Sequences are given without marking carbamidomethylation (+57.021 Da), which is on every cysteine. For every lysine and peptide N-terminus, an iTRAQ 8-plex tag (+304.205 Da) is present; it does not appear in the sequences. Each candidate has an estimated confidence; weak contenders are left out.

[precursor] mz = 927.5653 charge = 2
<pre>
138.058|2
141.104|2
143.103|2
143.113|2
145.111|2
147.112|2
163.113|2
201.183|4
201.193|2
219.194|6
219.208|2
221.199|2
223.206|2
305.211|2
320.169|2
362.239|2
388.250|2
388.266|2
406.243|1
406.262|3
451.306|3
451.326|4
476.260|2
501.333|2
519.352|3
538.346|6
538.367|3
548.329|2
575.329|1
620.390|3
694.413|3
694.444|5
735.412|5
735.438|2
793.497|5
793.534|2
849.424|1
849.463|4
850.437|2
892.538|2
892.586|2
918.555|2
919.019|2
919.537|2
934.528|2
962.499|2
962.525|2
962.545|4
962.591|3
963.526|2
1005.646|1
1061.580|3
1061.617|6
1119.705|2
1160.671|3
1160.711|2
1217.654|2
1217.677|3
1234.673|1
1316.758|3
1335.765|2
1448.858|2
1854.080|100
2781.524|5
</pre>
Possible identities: {"TLTDNLVVGVSK": "99%"}
Modified residues: only the fixed ones | Calculated monoisotopic mass: 1853.1083 Da | Precursor mass error: +4.2 ppm | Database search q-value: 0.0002 | Organism: Arachis hypogaea | Residues the ladder does not order: G9-V10
Identified fragments: 1061.617 [b7], 538.346 [y2], 694.444 [y4], 735.412 [b4], 793.497 [y5], 962.545 [b6], 451.326 [y1], 849.463 [b5], 1160.671 [b8], 519.352 [b2], 406.262 [b1], 1316.758 [b10], 620.390 [b3], 892.586 [y6], 305.211 [whole tag], 1335.765 [y10], 1119.705 [y8], 918.555 [parent-H2O^2], 1448.858 [y11], 501.333 [b2-H2O], 1005.646 [y7]

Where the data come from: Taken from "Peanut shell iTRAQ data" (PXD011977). This one is from Arachis hypogaea. Sample details: run type: fraction series; material: shell; extract: high-pH reversed-phase peptide fraction; itraq channels: mixed treatment conditions. Protease used: trypsin. What were the spectra measured on? TripleTOF 5600.